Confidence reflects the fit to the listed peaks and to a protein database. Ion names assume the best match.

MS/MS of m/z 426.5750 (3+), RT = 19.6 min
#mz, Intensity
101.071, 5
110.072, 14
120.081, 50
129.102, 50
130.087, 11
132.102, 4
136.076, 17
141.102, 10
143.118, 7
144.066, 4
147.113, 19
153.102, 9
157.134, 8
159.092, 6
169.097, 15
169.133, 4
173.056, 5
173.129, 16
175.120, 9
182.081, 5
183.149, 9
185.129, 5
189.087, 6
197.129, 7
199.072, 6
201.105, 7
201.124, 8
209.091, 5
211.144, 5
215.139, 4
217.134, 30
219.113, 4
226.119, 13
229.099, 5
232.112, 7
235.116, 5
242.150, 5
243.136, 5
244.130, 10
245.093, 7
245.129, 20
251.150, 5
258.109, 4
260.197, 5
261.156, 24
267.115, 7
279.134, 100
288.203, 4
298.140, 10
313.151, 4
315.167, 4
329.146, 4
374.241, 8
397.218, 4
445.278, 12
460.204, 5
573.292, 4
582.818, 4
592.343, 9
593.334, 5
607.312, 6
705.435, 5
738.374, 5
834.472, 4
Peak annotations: {"imm(F)": 120.081, "y1-H2O": 129.102, "y2": 261.156, "y1": 147.113, "a2": 173.129, "y4": 445.278, "y1-NH3": 130.087, "y2-NH3": 244.130, "b3-H2O": 298.140, "y5": 592.343, "b2": 201.124, "y3": 374.241, "y6": 705.435, "SDKE internal": 460.204, "b5": 573.292, "y10++": 582.818, "y7": 834.472}
Rank 1: LSDKELFAINK
ID confidence: 99%
Mods: none; Molecular formula: C58H96N14O18; Monoisotopic mass: 1276.7027 Da; Explained intensity: 37%; Backbone bonds with an ion: 9 of 10; Protein match: V-type proton ATPase subunit B (VMA2, P16140); Position in protein: 3-13; Organism: Saccharomyces cerevisiae; Precursor neutral mass: 1276.703 Da; Specificity: one end was not made by the enzyme

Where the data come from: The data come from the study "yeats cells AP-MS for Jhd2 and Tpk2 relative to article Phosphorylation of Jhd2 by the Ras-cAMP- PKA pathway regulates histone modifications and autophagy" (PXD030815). Source organism: Saccharomyces cerevisiae. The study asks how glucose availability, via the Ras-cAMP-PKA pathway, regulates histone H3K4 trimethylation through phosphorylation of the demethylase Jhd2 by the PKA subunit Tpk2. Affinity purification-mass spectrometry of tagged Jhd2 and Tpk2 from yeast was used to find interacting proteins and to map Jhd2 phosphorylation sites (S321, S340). Sample details: material: affinity-purified protein complexes from cell lysate; medium: YPD rich medium; time: grown to OD600 1.0; extract: anti-FLAG or IgG bead affinity purification, on-bead trypsin digest. Proteins were cut into peptides with trypsin. Instrument: Q Exactive HF; fragmentation: HCD.